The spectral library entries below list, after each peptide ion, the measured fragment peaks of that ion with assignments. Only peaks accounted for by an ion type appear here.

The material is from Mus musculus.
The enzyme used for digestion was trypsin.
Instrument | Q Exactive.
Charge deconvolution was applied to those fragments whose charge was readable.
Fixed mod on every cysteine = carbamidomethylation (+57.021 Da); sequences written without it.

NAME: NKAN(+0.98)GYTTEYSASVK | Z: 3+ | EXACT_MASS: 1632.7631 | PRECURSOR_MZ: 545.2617
M/Z, Int., annotation
129.102, 562, y1-H2O
130.086, 211, y1-NH3
136.076, 999, imm(Y)
147.113, 292, y1
159.076, 98, internal SA
185.092, 118, internal TT-H2O
203.103, 193, internal TT
226.119, 168, b2-NH3
231.097, 99, internal TE
243.145, 116, b2
246.181, 93, y2
333.213, 224, y3
404.250, 147, y4
486.230, 125, b5
491.282, 390, y5
649.292, 250, b6
654.346, 643, y6
732.333, 107, b7-H2O
765.383, 92, y7-H2O
783.388, 301, y7
884.444, 169, y8
ID confidence: fairly confident